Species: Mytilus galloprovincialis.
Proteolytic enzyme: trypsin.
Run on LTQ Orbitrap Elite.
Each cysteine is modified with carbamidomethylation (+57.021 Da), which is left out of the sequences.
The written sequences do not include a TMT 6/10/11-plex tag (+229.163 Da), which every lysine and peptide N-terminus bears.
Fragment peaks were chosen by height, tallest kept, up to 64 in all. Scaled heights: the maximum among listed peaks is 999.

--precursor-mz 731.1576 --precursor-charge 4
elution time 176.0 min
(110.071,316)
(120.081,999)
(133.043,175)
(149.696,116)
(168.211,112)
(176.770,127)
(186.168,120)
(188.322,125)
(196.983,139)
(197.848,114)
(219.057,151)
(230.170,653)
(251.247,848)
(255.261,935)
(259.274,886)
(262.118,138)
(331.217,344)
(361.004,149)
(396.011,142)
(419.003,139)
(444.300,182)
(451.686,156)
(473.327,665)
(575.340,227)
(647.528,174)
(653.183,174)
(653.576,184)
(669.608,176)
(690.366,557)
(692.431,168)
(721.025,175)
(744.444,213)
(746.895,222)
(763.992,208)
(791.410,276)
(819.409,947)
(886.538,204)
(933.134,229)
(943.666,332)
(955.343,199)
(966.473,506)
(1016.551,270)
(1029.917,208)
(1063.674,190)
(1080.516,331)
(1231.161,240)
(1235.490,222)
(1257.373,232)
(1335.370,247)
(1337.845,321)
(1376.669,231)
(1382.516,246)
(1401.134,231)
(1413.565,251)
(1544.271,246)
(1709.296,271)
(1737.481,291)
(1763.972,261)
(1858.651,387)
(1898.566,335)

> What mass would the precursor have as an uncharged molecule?
Neutral mass = 4 × (m/z − 1.00728) = 2920.601 Da.

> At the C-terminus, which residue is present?
Residue: lysine (K).

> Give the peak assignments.
120.081 → immonium F
133.043 → immonium C(cam)
230.170 → cleaved tag
331.217 → b1
444.300 → b2
473.327 → y2
575.340 → b3
690.366 → b4
791.410 → a5
819.409 → b5
943.666 → y4
966.473 → b6
1080.516 → b7

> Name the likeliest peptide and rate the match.
TIMDEFNATNCPELILKPK (prob. 99%)